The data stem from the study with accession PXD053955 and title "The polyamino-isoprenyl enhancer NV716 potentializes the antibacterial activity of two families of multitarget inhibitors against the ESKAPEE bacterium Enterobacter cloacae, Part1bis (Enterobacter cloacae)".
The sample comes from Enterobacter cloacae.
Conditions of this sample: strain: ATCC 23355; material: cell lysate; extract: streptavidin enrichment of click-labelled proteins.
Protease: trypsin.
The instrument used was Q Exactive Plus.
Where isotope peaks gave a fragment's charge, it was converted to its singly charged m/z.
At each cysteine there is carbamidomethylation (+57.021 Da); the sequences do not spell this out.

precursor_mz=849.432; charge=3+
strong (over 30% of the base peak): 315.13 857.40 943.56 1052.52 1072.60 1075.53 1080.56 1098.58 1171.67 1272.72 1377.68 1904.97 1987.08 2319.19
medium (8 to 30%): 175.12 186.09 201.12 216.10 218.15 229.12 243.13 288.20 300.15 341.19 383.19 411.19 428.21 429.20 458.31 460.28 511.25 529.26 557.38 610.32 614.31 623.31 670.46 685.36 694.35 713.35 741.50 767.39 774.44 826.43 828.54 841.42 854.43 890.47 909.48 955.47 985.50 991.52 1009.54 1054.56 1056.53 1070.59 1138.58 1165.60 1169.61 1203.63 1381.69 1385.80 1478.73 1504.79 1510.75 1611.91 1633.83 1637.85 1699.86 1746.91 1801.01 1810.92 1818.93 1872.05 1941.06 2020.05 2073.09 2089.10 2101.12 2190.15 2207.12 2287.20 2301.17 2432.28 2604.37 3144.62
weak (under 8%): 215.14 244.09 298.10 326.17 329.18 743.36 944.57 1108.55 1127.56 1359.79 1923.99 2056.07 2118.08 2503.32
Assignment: VEAEVISPDKTPDLPNFAETFAR [very strong]
PTMs: none | Theoretical neutral mass: 2545.2700 Da | Share of listed intensity explained: 18% | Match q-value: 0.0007 | Neutral mass: 2545.274 Da | Stretches of unproven order: V1-E2, V5-S7, P8-K10, P12-D13, E19-A22
Ion assignments:
175.12  y1+ +R
623.31  y5+
694.35  y6+ +A
841.42  y7+ +F
955.47  y8+ +N
1052.52  y9+ +P
1165.60  y10+ +L
1377.68  y12+ +PD
1478.73  y13+ +T
1818.93  y16+ +PDK
2118.08  y19+ +VIS
229.12  b2+ +VE
300.15  b3+ +A
429.20  b4+ +E
1169.61  b11+
1381.69  b13+ +PD
1923.99  b18+
411.19  b4-H2O+
201.12  a2+